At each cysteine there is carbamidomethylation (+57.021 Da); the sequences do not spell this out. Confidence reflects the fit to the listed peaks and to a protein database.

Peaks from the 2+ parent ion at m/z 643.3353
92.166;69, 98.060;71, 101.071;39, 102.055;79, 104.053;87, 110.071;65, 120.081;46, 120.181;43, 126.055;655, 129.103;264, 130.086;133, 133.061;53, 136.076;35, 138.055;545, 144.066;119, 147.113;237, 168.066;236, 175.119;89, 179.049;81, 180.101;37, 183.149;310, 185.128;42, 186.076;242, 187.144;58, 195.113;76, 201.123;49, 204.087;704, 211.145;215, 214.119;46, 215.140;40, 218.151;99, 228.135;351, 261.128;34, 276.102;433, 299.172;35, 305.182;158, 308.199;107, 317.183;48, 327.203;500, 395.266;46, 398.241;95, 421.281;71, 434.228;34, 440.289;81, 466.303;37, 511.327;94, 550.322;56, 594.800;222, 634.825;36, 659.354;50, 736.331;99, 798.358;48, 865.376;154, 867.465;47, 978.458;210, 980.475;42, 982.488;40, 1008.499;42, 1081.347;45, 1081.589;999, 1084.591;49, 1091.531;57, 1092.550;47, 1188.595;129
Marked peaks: [(147.113, "y1"), (218.151, "y2"), (305.182, "y3"), (434.228, "y4"), (736.331, "y7"), (865.376, "y8"), (978.458, "y9"), (1188.595, "y11"), (594.800, "y11++"), (195.113, "b2"), (308.199, "b3"), (421.281, "b4"), (550.322, "b5"), (129.103, "y1-H2O"), (130.086, "y1-NH3"), (201.123, "y2-NH3"), (102.055, "imm. E"), (104.053, "imm. M")]
Hits:
1) PPIIEGNMESAK (very high)
PTMs: none
Monoisotopic mass: 1284.6384 Da
Cleavages seen: 9 of 11
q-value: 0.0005
Protein's organism: Mus musculus
Observed mass: 1284.656 Da
Peptide ends: one end was not made by the enzyme

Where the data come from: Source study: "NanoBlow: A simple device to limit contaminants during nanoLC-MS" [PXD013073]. The sample originates from Mus musculus. Conditions of this sample: material: brain tryptic digest; dose: 100 ng peptide injected. The proteins underwent trypsin digestion. MS2 spectra: HCD, acquired on Q Exactive.